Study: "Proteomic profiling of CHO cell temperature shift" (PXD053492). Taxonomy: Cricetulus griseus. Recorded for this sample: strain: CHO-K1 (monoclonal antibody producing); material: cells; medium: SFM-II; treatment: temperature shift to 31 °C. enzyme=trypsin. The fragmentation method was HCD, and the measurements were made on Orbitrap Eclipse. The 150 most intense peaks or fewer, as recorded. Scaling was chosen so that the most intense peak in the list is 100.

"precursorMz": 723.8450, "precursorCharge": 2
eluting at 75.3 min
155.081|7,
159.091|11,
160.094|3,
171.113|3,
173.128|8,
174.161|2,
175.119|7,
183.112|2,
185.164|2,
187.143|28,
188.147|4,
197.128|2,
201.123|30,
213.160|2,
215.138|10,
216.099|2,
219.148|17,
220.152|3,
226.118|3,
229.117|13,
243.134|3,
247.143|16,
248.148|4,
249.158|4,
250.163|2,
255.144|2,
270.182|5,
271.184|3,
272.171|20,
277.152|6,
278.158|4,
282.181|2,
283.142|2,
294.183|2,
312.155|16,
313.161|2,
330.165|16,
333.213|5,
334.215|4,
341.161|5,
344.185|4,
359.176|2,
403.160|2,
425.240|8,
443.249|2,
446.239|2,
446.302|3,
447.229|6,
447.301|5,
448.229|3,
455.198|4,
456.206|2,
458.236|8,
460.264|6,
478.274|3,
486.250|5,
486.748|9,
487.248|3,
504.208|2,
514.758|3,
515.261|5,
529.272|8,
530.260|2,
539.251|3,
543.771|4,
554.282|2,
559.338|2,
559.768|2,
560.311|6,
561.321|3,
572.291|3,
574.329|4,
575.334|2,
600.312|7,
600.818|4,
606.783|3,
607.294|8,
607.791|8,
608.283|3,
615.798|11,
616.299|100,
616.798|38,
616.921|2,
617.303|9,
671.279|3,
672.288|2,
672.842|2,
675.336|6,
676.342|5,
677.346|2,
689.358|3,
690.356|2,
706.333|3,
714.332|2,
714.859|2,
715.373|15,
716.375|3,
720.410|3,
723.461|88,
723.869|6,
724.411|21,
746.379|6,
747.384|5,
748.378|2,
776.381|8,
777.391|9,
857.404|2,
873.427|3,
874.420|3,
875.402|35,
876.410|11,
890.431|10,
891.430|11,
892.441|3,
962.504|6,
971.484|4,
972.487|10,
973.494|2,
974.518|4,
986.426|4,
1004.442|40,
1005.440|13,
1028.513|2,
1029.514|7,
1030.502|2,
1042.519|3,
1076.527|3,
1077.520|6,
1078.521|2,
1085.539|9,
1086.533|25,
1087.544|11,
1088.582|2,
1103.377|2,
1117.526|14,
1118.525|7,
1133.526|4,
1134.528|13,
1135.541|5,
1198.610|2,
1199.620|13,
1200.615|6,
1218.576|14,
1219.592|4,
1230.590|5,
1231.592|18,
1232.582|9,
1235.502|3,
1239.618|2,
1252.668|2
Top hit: DITLEC[Carbamidomethyl]VSAGEPR
Assignment confidence: very high
Other candidates: none
Formula: C59H99N17O23S
Monoisotopic mass: 1445.6820 Da
Precursor mass error: -4.6 ppm
Bond coverage: 10 of 12
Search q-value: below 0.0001
Neutral mass: 1445.675 Da
Matched peaks:
y1: 175.119
a2: 201.123
int(SAG): 216.099
b2: 229.117
int(LE): 243.134
y2-NH3: 255.144
y2: 272.171
b3-H2O: 312.155
b3-H2O isotope: 313.161
b3: 330.165
b4-H2O: 425.240
b4: 443.249
y4: 458.236
int(TLEC[Carbamidomethyl]): 504.208
y5: 529.272
b5-H2O: 554.282
b5: 572.291
y6: 616.299
y6 isotope: 617.303
y7: 715.373
y7 isotope: 716.375
y8: 875.402
y8 isotope: 876.410
y9-H2O: 986.426
y9: 1004.442
y9 isotope: 1005.440
y10: 1117.526
y10 isotope: 1118.525
y11: 1218.576
Looks chimeric with: TLPGWNTDISNAR (2+), giving b2 215.138, y4 447.229, y5 560.311, y6 675.336, y8 890.431, y10 1133.526, y11 1230.590